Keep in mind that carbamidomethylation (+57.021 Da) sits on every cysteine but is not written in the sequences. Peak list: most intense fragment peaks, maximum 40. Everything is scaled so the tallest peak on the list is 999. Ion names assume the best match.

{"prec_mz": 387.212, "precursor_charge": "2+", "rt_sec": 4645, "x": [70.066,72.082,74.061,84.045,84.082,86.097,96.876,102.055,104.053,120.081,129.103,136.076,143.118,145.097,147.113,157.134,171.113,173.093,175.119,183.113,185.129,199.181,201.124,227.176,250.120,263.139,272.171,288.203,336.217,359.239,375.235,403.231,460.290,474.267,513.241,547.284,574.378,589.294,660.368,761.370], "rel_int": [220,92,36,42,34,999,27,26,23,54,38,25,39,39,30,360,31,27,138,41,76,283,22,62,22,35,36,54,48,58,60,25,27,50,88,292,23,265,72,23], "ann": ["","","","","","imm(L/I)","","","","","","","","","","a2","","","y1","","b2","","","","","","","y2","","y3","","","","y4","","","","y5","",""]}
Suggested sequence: AIDDALR
Probability: 0.98
Modifications: none | Chemical formula: C32H56N10O12 | Monoisotopic mass: 772.4079 Da | Bond coverage: 5 of 6 | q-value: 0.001 | Measured neutral mass: 772.409 Da | Residues the ladder does not order: A1-I2

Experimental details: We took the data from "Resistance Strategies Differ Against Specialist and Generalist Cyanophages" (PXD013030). Proteins extracted in 2% SDC with sonication, reduced, alkylated and digested twice with trypsin, desalted on C18 tips; label-free reverse-phase nanoLC (180 min gradient) on a Q Exactive Plus, positive mode, top-10 HCD. Recorded for this sample: organism: Synechococcus; treatment: cyanophage infection. Cleavage enzyme: trypsin. The data were collected using HCD fragmentation.